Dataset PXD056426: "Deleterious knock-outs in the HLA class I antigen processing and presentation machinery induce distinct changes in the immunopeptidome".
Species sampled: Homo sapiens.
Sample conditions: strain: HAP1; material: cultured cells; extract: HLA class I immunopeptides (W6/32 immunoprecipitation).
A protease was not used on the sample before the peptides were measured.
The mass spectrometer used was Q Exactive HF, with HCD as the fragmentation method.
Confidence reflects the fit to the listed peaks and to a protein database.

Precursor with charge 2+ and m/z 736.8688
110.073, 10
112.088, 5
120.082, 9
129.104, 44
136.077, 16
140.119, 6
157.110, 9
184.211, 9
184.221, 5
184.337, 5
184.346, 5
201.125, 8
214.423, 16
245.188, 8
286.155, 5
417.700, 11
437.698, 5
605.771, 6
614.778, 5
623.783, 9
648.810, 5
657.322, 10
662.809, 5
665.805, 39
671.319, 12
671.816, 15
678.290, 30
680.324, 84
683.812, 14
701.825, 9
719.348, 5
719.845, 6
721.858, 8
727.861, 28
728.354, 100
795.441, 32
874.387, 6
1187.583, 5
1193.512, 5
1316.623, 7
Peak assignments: imm(R-NH3) at 112.088, imm(Y) at 136.077, internal SL at 201.125, y2 at 245.188, b2 at 286.155, b6²⁺ at 417.700, b7-NH3²⁺ at 437.698, b10-H2O²⁺ at 605.771, b10²⁺ at 614.778, b11-NH3²⁺ at 662.809, b11²⁺ at 671.319, b11²⁺ iso1 at 671.816, b5 at 678.290, precursor-H2O²⁺ at 727.861, precursor-NH3²⁺ at 728.354, y7 at 795.441, b7-NH3 at 874.387, y10 at 1187.583, y11 at 1316.623
Leading candidate: RENYDRGYSSLL
Confidence: 99%
PTMs: none
Theoretical neutral mass: 1471.7056 Da
Mass error: +11.9 ppm
Intensity explained: 50%
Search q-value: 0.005
Organism: Homo sapiens
Precursor neutral mass: 1471.723 Da
Residues the ladder does not order: N3-D5, G7-S10